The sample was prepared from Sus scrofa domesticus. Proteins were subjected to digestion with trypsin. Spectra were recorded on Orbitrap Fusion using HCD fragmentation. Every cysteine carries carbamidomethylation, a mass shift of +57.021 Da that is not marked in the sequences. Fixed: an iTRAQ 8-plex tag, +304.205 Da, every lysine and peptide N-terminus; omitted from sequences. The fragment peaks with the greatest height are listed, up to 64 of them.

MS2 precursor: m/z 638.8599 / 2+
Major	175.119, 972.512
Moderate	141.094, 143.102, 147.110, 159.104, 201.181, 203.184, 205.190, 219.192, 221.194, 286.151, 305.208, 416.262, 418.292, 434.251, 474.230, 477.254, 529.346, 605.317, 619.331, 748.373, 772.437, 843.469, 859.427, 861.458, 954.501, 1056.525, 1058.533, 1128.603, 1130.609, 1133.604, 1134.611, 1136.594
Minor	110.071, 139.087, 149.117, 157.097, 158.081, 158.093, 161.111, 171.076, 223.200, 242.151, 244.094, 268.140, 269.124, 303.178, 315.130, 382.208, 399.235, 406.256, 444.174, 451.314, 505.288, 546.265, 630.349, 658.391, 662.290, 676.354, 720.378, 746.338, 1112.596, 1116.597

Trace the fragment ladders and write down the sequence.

The neutral mass calculated from the precursor m/z 638.8599 and charge 2+ is 1275.705 Da.

y series, C-terminal residue first, counted from water plus a proton (19.018):
y1 175.119: +156.101 = R
y2 303.178: +128.059 = Q
y3 416.262: +113.084 = L/I
y4 529.346: +113.084 = L/I
y5 658.391: +129.045 = E
y6 772.437: +114.046 = N
y7 843.469: +71.032 = A
MH+ - last y ion: 433.24 = E with the terminal +304.21

b series read N-terminus first; origin at a proton (1.007):
b1 434.251: +433.244 = E with the terminal +304.21
b2 505.288: +71.037 = A
b3 619.331: +114.043 = N
b4 748.373: +129.042 = E
b5 861.458: +113.085 = L/I
Step from the last b ion to MH+ less water: 397.24 = a stretch of undetermined residues

Spectrum assigned to EANEILQR (calc. 1275.709 Da). The steps do not tell L from I, so the letters chosen there are not shown by the ladders.

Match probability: 99%
Explained peaks:
y1-17: 158.093
y1: 175.119
y2-17: 286.151
y2: 303.178
int. ANE: 315.130
y3-17: 399.235
a1: 406.256
y3: 416.262
b1: 434.251
b2: 505.288
y4: 529.346
b3: 619.331
parent-17(2+): 630.349
y5: 658.391
a4: 720.378
b4: 748.373
y6: 772.437
y7: 843.469
b5: 861.458